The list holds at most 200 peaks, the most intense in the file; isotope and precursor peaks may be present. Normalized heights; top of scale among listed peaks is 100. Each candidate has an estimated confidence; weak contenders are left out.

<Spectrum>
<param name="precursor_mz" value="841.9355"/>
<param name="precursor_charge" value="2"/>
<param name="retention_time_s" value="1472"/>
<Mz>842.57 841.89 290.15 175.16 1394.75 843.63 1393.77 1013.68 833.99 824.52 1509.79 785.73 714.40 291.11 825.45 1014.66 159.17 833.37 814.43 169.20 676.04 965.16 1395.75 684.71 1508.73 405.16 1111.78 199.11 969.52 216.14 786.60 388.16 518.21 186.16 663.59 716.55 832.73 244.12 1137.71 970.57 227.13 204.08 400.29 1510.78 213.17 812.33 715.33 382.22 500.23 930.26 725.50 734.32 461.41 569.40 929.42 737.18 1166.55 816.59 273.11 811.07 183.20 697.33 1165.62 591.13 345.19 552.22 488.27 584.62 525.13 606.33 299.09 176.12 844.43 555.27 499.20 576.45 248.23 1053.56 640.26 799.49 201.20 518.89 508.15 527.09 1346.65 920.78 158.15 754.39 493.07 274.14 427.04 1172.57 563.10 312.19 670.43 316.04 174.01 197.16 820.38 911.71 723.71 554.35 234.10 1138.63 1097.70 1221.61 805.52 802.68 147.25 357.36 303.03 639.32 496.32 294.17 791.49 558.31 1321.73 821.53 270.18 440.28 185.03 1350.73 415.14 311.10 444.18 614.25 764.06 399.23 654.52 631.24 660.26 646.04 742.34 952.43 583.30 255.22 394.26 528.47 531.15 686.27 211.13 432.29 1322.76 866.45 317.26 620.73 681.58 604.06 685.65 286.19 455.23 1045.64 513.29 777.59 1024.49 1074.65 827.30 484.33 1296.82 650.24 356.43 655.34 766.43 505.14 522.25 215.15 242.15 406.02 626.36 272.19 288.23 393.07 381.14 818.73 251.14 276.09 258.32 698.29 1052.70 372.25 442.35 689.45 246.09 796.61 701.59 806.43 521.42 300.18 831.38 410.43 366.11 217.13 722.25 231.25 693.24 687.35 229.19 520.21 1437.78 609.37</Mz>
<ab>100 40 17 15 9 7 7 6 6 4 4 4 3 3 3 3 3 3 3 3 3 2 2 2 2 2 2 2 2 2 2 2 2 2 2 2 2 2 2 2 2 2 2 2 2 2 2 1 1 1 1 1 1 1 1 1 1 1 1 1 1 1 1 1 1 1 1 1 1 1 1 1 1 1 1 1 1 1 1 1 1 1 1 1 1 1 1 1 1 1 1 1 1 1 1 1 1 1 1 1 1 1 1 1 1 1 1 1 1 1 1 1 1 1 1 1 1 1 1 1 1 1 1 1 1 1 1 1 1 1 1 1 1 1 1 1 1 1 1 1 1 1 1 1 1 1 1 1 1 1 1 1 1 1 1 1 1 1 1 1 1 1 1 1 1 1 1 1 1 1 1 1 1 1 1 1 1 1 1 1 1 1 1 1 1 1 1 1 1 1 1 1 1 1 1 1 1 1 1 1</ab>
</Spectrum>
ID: WEQNRQPLLLDDR (99%)
Modifications: none
Calculated mass: 1681.8536 Da
Intensity explained: 16%
Bonds covered: 7 of 12
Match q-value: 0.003
Protein: Neogenin (Neo1, P97798)
Position in protein: 196-208
Organism: Mus musculus
Residues whose order the peaks leave open: W1-Q3, Q6-L9
Identified fragments: y1-NH3 = 158.15, y1 = 175.16, y2-H2O = 272.19, y2-NH3 = 273.11, a2 = 288.23, y2 = 290.15, y3-NH3 = 388.16, y3 = 405.16, y3+i = 406.02, b3 = 444.18, y4-H2O = 500.23, y4 = 518.21, b4 = 558.31, b5-NH3 = 697.33, b5 = 714.40, b5+i = 715.33, a6 = 814.43, y8 = 969.52, y8+i = 970.57, b9 = 1165.62, y11-NH3 = 1350.73, b11 = 1393.77, b12 = 1508.73

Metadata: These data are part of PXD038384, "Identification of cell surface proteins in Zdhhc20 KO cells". Taxon: Mus musculus. ZDHHC20, a palmitoyl transferase found in an shRNA screen to promote the metastatic outgrowth of pancreatic cancer cells, was knocked out by CRISPR/Cas9 in mouse pancreatic cancer cells. The cell surface proteome of the knockout cells was compared with that of the parental cells. Recorded for this sample: material: pancreatic cancer cells; genotype: wild type (parental); extract: cell surface biotinylation enrichment. Enzymatic digestion was performed using trypsin. Recorded with HCD fragmentation (instrument: Orbitrap Fusion Lumos). The fragment scans are low resolution (about ±0.5 m/z).